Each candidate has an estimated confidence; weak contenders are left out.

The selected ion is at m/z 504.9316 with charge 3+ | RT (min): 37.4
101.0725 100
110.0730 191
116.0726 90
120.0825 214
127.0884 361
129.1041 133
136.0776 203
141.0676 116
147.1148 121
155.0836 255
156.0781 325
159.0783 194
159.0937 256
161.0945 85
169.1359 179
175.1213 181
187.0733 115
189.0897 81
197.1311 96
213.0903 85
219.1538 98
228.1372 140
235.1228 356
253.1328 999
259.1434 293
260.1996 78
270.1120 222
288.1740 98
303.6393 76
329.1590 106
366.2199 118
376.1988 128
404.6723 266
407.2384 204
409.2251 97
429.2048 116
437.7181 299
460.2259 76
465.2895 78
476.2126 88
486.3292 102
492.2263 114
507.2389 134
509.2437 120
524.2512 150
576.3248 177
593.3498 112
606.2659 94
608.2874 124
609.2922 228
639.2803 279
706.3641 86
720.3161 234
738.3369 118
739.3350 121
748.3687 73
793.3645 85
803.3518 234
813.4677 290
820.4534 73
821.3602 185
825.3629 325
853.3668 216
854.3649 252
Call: RGDYNGGTVQVIPH - 99%
PTMs: none; Monoisotopic mass: 1511.7481 Da; Backbone bonds with an ion: 10 of 13; Neutral mass: 1511.773 Da; Cleavage: one end was not made by the enzyme; Order not fixed by the main ion series: R1-D3
Annotation:
101.0725 100 Q immonium
110.0730 191 H immonium
116.0726 90 unknown
120.0825 214 unknown
127.0884 361 unknown
129.1041 133 unknown
136.0776 203 Y immonium
141.0676 116 unknown
147.1148 121 unknown
155.0836 255 unknown
156.0781 325 y1
159.0783 194 unknown
159.0937 256 unknown
161.0945 85 unknown
169.1359 179 unknown
175.1213 181 unknown
187.0733 115 unknown
189.0897 81 unknown
197.1311 96 unknown
213.0903 85 unknown
219.1538 98 unknown
228.1372 140 unknown
235.1228 356 y2-H2O
253.1328 999 y2
259.1434 293 unknown
260.1996 78 unknown
270.1120 222 unknown
288.1740 98 unknown
303.6393 76 b5++
329.1590 106 b3
366.2199 118 y3
376.1988 128 unknown
404.6723 266 unknown
407.2384 204 unknown
409.2251 97 unknown
429.2048 116 unknown
437.7181 299 unknown
460.2259 76 unknown
465.2895 78 y4
476.2126 88 unknown
486.3292 102 unknown
492.2263 114 b4
507.2389 134 unknown
509.2437 120 unknown
524.2512 150 unknown
576.3248 177 y5-NH3
593.3498 112 y5
606.2659 94 b5
608.2874 124 unknown
609.2922 228 unknown
639.2803 279 unknown
706.3641 86 unknown
720.3161 234 b7
738.3369 118 unknown
739.3350 121 unknown
748.3687 73 unknown
793.3645 85 a8
803.3518 234 b8-H2O
813.4677 290 unknown
820.4534 73 unknown
821.3602 185 b8
825.3629 325 unknown
853.3668 216 unknown
854.3649 252 unknown

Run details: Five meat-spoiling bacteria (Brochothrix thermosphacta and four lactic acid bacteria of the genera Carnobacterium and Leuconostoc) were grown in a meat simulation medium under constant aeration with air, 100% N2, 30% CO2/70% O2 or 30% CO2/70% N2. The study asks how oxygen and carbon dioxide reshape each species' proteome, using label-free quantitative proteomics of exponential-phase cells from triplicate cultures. Experimental condition: material: bacterial cells; medium: meat simulation medium; time: exponential growth phase. Digestion enzyme: trypsin. Spectra from Q Exactive HF-X, fragmentation method HCD.